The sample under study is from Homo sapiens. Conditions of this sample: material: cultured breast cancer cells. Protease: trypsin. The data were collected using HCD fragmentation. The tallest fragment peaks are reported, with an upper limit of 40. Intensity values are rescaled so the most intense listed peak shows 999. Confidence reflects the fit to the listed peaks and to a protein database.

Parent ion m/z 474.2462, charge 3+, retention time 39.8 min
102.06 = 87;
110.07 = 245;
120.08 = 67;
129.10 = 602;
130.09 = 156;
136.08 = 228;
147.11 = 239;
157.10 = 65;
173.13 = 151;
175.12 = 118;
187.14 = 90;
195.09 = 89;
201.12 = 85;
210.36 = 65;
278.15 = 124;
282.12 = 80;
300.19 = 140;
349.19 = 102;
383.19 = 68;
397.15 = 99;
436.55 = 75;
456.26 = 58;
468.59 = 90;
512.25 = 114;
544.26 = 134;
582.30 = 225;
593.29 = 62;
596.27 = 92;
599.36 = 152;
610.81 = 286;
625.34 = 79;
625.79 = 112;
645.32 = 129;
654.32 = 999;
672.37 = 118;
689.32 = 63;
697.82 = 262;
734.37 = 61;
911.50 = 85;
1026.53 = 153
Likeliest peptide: ISGHDTGKLYAMK
Conf.: firm
Alternative assignments: none
PTMs: none; Calculated mass: 1419.7180 Da; Error: -0.9 ppm; Bonds covered: 10 of 12; From protein: Ribosomal protein S6 kinase alpha-5 (RPS6KA5, O75582); Protein's organism: Homo sapiens; Measured neutral mass: 1419.717 Da; Residues the ladder does not order: T6-K8
Assignments: 147.11 = y1+, 278.15 = y2+, 349.19 = y3+, 512.25 = y4+, 625.34 = y5+, 911.50 = y8+, 456.26 = y8++, 1026.53 = y9+, 582.30 = y10++, 610.81 = y11++, 654.32 = y12++, 436.55 = y12+++, 201.12 = b2+, 129.10 = y1-H2O+, 130.09 = y1-NH3+, 645.32 = y12-H2O++, 173.13 = a2+, 195.09 = int. GH, 282.12 = int. SGH, 397.15 = int. SGHD, 110.07 = imm H, 136.08 = imm Y